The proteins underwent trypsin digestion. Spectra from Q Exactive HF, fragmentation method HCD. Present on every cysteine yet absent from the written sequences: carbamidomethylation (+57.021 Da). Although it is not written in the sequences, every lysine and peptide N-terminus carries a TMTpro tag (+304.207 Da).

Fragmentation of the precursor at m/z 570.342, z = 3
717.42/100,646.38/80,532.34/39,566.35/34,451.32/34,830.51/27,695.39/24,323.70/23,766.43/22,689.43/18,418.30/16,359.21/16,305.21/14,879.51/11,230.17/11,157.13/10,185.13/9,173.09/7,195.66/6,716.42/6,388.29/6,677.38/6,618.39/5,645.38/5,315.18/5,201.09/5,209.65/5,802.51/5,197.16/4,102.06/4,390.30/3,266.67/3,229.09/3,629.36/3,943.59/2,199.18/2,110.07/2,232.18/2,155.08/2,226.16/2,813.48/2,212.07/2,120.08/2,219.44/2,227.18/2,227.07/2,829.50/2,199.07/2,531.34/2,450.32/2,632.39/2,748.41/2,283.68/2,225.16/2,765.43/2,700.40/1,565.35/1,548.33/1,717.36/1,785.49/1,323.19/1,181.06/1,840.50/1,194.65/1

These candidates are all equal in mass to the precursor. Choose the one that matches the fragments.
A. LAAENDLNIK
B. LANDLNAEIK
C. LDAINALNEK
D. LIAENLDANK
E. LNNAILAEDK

Option: E; peptide: LNNAILAEDK.

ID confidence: 99%
Peak identities:
imm E	102.06
int. AI-CO	157.13
int. AE-CO	173.09
int. AI	185.13
int. IL-CO	199.18
int. AE	201.09
y1 2+	226.16
int. IL	227.18
int. NN	229.09
y2 2+	283.68
intact tag	305.21
a1	390.30
b1	418.30
y1	451.32
b2	532.34
y2-H2O	548.33
y2	566.35
a3	618.39
b3-NH3	629.36
b3	646.38
y3-H2O	677.38
a4	689.43
y3	695.39
b4-NH3	700.40
b4	717.42
y4-H2O	748.41
y4	766.43
a5	802.51
b5-NH3	813.48
b5	830.51
y5	879.51
b6	943.59